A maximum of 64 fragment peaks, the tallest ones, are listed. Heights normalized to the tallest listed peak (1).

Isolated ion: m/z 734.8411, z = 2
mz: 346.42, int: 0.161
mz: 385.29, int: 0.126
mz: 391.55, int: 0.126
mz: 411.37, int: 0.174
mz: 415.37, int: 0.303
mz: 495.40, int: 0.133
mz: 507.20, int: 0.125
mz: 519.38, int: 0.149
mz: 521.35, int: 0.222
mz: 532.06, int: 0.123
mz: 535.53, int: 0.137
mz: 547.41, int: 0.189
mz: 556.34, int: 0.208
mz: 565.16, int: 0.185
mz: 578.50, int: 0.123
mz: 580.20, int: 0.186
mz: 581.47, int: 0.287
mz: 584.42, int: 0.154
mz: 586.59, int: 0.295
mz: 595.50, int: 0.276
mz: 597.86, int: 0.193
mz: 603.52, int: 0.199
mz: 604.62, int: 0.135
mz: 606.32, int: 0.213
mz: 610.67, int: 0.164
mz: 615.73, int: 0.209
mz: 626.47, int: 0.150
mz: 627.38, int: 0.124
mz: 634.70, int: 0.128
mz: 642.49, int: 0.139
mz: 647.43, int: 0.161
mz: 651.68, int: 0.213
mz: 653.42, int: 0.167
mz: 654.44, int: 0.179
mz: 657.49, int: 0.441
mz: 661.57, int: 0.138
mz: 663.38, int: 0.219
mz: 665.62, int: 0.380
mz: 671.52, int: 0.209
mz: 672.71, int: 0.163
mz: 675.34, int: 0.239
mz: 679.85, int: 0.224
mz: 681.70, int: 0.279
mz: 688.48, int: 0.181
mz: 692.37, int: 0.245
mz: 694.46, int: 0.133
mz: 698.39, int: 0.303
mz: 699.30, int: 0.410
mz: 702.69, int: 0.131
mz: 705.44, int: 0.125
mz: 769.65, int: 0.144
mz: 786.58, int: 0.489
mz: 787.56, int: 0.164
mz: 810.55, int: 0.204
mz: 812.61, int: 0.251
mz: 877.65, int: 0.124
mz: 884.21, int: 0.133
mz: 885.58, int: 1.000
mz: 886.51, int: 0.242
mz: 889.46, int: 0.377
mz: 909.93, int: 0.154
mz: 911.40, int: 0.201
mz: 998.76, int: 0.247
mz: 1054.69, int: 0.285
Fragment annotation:
415.37,y3 +HMQ
657.49,y5 +EL
786.58,y6 +E
885.58,y7 +V
998.76,y8 +L
581.47,y9 2+ +Y
584.42,b5
812.61,b7 +VE
1054.69,b9 +EL
787.56,y6 iso1
886.51,y7 iso1
Proposed peptide: GYSYLVEELHMQ
Probability: 0.98
Modifications: none; Formula: C66H97N15O21S; Theoretical neutral mass: 1467.6704 Da; Intensity explained: 28%; Cleavages seen: 6 of 11; Measured neutral mass: 1467.668 Da; Termini: one end was not made by the enzyme; Residues the ladder does not order: G1-S3, E8-L9, H10-Q12

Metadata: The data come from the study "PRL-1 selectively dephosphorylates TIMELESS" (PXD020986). Organism(s): Drosophila melanogaster. The sample: strain: S2; material: cells, immunoprecipitated gel band. Enzyme used for proteolysis: trypsin. How were the spectra acquired? On LTQ Orbitrap Elite, using CID. Expect fragment mass errors of up to 0.5 m/z.